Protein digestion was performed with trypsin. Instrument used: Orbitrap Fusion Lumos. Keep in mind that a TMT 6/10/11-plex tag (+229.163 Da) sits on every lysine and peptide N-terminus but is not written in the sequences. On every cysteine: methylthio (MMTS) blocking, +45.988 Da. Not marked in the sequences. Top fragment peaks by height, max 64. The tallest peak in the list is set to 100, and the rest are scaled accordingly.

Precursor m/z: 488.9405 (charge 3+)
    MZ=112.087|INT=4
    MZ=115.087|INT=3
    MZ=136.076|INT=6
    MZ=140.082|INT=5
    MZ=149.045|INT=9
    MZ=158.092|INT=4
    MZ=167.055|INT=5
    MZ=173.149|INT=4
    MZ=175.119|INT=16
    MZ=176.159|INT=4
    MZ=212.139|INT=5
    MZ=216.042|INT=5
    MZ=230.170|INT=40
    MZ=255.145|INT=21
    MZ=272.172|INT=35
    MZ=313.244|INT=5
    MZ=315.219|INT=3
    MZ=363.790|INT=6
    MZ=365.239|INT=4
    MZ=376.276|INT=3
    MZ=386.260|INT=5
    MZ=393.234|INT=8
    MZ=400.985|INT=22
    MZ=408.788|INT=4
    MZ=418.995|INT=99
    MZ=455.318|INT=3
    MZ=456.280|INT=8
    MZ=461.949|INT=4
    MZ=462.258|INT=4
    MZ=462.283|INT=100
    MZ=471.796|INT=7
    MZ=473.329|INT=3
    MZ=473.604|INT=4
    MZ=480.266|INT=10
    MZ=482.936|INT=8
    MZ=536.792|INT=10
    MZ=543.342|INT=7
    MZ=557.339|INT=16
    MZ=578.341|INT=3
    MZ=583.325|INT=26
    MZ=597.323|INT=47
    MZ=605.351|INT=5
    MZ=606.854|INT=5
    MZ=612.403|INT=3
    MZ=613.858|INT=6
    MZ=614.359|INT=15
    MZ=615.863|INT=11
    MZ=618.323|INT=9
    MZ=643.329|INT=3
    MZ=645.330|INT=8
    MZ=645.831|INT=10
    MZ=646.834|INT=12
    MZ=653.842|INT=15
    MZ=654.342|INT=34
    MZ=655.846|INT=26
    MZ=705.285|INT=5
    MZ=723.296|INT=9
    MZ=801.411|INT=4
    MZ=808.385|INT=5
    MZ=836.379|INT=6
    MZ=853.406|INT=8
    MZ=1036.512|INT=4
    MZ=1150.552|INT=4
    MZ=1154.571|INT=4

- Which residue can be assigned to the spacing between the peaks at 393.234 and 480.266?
  Taking the difference yields 87.032, in agreement with serine (S), residue mass 87.032.

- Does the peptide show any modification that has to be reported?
  Yes. What should be reported: phosphorylation on Y3.

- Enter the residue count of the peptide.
  7 residues long.

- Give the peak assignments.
  immonium R-NH3	112.087
immonium Y	136.076
y1-NH3	158.092
y1	175.119
immonium Y(ph)	216.042
tag ion	230.170
y2-NH3	255.145
y2	272.172
y3²⁺	315.219
a1	365.239
b1	393.234
prec-H3PO4³⁺	456.280
b2-H2O	462.258
b2	480.266
prec-H2O³⁺	482.936
y6²⁺	536.792
b5²⁺	597.323
y3-NH3	612.403
b3-H2O	705.285
b3	723.296
int SY[+79.9663]LK	801.411
a4	808.385
b4	836.379

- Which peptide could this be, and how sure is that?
  YSY[+79.9663]LKPR
Estimated confidence: 99%

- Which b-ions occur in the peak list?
  b1, b2, b3, b4 and b5.

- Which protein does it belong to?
  ATP synthase F(0) complex subunit e, mitochondrial (Atp5me, Q06185), residues 30 to 36.